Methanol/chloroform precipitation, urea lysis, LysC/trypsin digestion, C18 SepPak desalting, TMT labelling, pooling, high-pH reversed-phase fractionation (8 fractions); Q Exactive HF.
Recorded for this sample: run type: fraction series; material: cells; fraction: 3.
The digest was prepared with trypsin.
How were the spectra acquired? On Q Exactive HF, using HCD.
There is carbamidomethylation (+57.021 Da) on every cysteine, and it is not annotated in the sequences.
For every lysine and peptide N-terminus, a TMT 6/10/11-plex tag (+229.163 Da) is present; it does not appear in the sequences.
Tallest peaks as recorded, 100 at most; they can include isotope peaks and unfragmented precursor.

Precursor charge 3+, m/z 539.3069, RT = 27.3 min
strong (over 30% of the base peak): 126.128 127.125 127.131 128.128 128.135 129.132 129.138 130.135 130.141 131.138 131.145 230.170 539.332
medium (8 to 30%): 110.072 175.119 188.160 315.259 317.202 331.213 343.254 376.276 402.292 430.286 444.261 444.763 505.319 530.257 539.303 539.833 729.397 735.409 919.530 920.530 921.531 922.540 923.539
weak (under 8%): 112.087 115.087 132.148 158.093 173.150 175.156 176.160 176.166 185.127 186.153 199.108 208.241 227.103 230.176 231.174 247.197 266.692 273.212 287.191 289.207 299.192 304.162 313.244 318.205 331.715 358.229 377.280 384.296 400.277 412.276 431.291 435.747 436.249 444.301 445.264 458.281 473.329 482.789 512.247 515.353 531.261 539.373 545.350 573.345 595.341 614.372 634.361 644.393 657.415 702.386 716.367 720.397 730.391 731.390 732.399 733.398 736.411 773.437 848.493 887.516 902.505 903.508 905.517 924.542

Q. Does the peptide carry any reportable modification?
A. Negative.

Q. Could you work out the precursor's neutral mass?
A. 1614.899 Da, obtained as 3 × (m/z − 1.00728).

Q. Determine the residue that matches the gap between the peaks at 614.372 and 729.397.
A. Observed 115.025, residue mass 115.027, matched to aspartate (D).

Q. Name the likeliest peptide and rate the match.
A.
1. SIPSDPEERK (99%)

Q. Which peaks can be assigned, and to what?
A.
intact tag	230.170
tag reporter	129.132
tag reporter	129.138
tag reporter	130.135
tag reporter	131.138
tag reporter	127.125
tag reporter	128.135
tag reporter	127.131
tag reporter	128.128
tag reporter	130.141
tag reporter	131.145
tag reporter	126.128
y5(2+)	444.261
y1	376.276
b1	317.202
b2	430.286
b5	729.397
y3(2+)	331.213
y5(2+) isotope	444.763
a2	402.292
precursor(3+)	539.303
intact tag isotope	231.174
a1	289.207
y3-17	644.393
y3(2+) isotope	331.715
y4-17	773.437
y2(2+)	266.692
y1 isotope	377.280
y5-17(2+)	435.747
b2-18	412.276
y5	887.516
tag reporter isotope	132.148
b2 isotope	431.291
imm(R-17)	112.087
y2-17	515.353
y5(2+) 2nd isotope	445.264
PEER internal	512.247
y5-17(2+) isotope	436.249
b4	614.372
b1 isotope	318.205

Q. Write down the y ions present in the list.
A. y1, y2, y3 and y5.

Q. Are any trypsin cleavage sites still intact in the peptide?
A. Yes; the enzyme missed 1, after R9.

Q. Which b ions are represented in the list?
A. b1, b2, b4 and b5.

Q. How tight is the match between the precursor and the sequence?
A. The theoretical m/z is 539.3067, which gives an error of +0.4 ppm.